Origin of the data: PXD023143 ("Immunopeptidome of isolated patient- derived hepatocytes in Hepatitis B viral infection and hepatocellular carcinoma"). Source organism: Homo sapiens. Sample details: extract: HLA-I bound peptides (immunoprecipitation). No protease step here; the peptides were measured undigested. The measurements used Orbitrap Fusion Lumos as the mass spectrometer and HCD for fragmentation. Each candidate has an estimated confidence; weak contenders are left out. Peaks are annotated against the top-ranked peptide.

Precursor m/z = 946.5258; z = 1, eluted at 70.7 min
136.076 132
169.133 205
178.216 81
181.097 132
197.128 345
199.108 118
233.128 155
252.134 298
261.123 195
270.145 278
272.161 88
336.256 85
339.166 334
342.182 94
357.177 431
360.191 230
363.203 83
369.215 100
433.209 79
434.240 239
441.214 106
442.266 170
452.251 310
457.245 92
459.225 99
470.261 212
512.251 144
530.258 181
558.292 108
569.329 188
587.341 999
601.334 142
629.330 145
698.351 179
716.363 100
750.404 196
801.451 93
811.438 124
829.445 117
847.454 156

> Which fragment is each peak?
587.341 (y6) | 750.404 (y7) | 847.454 (y8) | 197.128 (b2) | 360.191 (b3) | 457.245 (b4) | 558.292 (b5) | 629.330 (b6) | 716.363 (b7) | 829.445 (b8) | 569.329 (y6-H2O) | 698.351 (b7-H2O) | 811.438 (b8-H2O) | 169.133 (a2) | 601.334 (a6) | 801.451 (a8) | 181.097 (internal PT-H2O) | 199.108 (internal PT) | 233.128 (internal PY-CO) | 252.134 (internal PTA-H2O) | 261.123 (internal PY) | 270.145 (internal PTA) | 272.161 (internal ASL) | 357.177 (internal PTAS) | 433.209 (internal YPTA) | 459.225 (internal PYPT) | 470.261 (internal PTASL) | 530.258 (internal PYPTA) | 136.076 (Imm-Y)

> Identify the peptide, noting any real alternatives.
VPYPTASLV (secure)

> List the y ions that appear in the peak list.
y6, y7 and y8.